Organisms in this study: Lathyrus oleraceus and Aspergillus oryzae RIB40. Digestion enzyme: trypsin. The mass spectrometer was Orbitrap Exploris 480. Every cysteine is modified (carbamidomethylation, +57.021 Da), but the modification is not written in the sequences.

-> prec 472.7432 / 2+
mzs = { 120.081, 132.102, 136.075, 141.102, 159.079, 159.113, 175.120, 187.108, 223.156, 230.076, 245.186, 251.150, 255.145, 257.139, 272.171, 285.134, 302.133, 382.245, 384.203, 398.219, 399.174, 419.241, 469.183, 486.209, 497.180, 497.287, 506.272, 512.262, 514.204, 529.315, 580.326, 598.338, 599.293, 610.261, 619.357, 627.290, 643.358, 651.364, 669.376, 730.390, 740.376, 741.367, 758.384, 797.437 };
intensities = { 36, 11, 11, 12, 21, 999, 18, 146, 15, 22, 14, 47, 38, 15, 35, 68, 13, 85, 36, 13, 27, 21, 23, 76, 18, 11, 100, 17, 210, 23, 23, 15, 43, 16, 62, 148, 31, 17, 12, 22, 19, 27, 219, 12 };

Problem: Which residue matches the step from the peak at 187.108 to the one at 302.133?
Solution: The gap comes to 115.025. The residue that fits is aspartate (D), residue mass 115.027.

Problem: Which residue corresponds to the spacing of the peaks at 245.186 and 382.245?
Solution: The gap equals 137.059 and corresponds to histidine (H), which has a residue mass of 137.059.

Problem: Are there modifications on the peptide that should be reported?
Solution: None.

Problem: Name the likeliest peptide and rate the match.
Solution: SVDNFHLL, secure

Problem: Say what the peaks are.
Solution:
imm F 120.081
y1 132.102
a2 159.113
b2 187.108
int(HL-CO) 223.156
int(DN) 230.076
y2 245.186
int(HL) 251.150
int(FH-CO) 257.139
int(FH) 285.134
b3 302.133
y3 382.245
int(FHL) 398.219
int(NFHL) 512.262
int(DNFH) 514.204
y4 529.315
y5 643.358
y6-H2O 740.376
y6 758.384

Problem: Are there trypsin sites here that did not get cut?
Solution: The peptide contains none.

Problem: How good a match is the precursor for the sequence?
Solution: We calculate m/z 472.7454, so the error is -4.7 ppm.